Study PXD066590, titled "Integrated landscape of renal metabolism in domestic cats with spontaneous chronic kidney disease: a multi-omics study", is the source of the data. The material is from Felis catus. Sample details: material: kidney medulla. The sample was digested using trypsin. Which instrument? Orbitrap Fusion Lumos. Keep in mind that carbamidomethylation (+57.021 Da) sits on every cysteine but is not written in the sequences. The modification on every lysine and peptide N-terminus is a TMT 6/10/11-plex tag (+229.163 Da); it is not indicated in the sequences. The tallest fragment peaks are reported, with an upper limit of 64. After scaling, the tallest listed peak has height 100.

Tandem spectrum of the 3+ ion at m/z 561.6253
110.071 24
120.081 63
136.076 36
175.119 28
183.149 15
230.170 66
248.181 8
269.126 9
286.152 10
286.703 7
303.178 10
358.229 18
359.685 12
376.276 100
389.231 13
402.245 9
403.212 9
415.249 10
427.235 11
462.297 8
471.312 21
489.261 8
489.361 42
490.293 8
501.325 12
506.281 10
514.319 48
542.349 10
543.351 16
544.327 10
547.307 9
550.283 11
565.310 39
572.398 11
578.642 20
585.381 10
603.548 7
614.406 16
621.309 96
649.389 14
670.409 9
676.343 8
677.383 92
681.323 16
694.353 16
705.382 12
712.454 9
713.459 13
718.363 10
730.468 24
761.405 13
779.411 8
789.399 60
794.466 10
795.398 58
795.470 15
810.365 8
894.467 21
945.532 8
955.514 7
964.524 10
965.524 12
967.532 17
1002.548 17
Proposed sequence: EFDPAVTEYVQR
Probability correct: 99%
Chemical formula: C73[13C]4H116N17[15N]O24
Bonds covered: 10 of 11
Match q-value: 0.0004
Species: Felis catus
Measured neutral mass: 1681.854 Da
Peak assignments: 120.08 F immonium, 136.08 Y immonium, 175.12 y1, 230.17 cleaved tag, 286.15 y2-NH3, 303.18 y2, 402.25 y3, 506.28 b2, 565.31 y4, 621.31 b3, 676.34 y5-H2O, 694.35 y5, 718.36 b4, 761.41 a5, 789.40 b5, 795.40 y6, 894.47 y7